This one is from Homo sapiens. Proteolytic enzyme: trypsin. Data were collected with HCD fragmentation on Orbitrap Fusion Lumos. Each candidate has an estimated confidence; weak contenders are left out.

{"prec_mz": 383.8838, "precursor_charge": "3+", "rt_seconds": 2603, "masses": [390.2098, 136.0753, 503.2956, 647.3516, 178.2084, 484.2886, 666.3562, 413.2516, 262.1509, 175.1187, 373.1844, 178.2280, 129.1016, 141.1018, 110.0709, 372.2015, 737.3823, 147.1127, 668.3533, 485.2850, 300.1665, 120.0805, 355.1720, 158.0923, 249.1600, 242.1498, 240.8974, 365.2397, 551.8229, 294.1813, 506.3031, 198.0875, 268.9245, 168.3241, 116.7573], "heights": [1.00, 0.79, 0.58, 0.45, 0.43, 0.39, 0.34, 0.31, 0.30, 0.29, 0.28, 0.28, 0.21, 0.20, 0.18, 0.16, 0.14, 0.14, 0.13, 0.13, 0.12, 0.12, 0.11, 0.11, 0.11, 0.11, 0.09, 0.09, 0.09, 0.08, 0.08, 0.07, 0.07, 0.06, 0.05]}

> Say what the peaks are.
136.0753 [immonium Y]; 158.0923 [y1-NH3]; 175.1187 [y1]; 242.1498 [internal IQ]; 262.1509 [y2]; 300.1665 [b2]; 372.2015 [y3-H2O]; 373.1844 [y3-NH3]; 390.2098 [y3]; 413.2516 [b3]; 484.2886 [b4]; 485.2850 [y4-H2O]; 503.2956 [y4]; 647.3516 [b5]; 666.3562 [y5]

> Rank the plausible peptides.
K[GG]GLAYIQSR
Match confidence: confident

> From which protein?
TBC1 domain family member 23 (TBC1D23, Q9NUY8), residues 627 to 635.

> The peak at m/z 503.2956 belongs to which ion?
m/z 503.2956 corresponds to y4, i.e. the last 4 residues (IQSR), charge 1+.

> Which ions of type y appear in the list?
y1, y2, y3, y4 and y5.

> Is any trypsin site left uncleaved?
Missed sites: 0.